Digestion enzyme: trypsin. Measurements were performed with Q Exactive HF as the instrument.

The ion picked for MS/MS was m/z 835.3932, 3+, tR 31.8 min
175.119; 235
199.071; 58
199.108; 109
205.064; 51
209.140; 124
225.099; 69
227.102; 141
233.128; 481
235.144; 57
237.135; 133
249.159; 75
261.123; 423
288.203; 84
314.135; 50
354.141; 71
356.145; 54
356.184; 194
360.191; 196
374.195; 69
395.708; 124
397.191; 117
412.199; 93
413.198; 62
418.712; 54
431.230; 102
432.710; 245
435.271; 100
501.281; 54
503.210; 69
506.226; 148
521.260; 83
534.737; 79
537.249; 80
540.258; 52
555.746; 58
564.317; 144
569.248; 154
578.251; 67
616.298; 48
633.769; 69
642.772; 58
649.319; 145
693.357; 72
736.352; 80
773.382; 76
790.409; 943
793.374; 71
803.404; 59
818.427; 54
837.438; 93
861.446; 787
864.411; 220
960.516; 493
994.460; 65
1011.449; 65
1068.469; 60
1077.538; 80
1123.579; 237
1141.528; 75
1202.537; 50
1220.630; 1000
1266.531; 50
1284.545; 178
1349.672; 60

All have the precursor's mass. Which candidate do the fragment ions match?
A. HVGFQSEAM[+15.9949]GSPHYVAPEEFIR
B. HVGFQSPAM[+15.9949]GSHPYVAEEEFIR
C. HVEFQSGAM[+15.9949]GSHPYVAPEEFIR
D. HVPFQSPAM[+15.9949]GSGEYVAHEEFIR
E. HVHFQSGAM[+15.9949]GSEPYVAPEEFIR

HVHFQSGAM[+15.9949]GSEPYVAPEEFIR, candidate E. Matches among the b and y ions: 12 for A, 6 for B, 15 for C, 7 for D and 29 for E.

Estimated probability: 99%
Ion assignments: 175.12 y1 | 199.11 int. EP-CO | 205.06 int. M[+15.9949]G | 209.14 a2 | 227.10 int. EP | 233.13 int. PY-CO | 237.14 b2 | 261.12 int. PY | 288.20 y2 | 314.14 int. SEP | 356.15 int. PEE | 356.18 b3-H2O | 360.19 int. PYV | 374.20 b3 | 395.71 y6^2 | 397.19 b7^2 | 431.23 y7^2 | 432.71 b8^2 | 435.27 y3 | 503.21 int. PEEF | 506.23 b9^2 | 521.26 b4 | 534.74 b10^2 | 564.32 y4 | 569.25 b11-H2O^2 | 578.25 b11^2 | 616.30 int. PEEFI | 633.77 b12-H2O^2 | 642.77 b12^2 | 649.32 b5 | 693.36 y5 | 736.35 b6 | 773.38 y6-NH3 | 790.41 y6 | 793.37 b7 | 861.45 y7 | 864.41 b8 | 960.52 y8 | 1011.45 b9 | 1068.47 b10 | 1123.58 y9 | 1220.63 y10 | 1266.53 b12-H2O | 1284.55 b12 | 1349.67 y11